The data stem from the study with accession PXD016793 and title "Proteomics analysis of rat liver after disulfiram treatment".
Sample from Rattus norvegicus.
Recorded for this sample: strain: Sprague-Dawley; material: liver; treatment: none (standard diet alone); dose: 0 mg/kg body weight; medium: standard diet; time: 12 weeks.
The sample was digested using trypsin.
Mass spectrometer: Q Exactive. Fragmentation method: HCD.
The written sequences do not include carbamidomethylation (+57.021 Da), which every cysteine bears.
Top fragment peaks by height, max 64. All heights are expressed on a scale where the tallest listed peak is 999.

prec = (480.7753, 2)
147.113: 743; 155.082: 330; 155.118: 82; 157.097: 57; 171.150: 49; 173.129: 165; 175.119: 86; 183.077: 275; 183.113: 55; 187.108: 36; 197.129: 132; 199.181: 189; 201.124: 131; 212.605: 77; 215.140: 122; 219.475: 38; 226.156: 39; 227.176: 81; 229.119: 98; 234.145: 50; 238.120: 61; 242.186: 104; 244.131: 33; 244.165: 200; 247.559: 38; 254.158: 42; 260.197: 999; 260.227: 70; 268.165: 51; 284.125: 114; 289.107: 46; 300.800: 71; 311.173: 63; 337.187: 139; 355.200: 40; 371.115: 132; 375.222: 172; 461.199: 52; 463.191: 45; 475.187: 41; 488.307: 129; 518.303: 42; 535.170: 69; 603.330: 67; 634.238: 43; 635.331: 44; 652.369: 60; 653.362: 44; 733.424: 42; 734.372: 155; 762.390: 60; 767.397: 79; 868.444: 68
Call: LLMDIDLK
Match confidence: confident, 99%
Calculated mass: 959.5362 Da | Precursor mass error: -0.1 ppm | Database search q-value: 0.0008 | Species: Rattus norvegicus | Observed mass: 959.536 Da | Stretches of unproven order: none
Ion assignments: {"147.11": "y1", "199.18": "a2", "201.12": "internal-DI-CO", "227.18": "b2", "229.12": "internal-DI", "242.19": "y2-H2O", "260.20": "y2", "375.22": "y3", "475.19": "internal-MDID", "488.31": "y4", "603.33": "y5", "734.37": "y6"}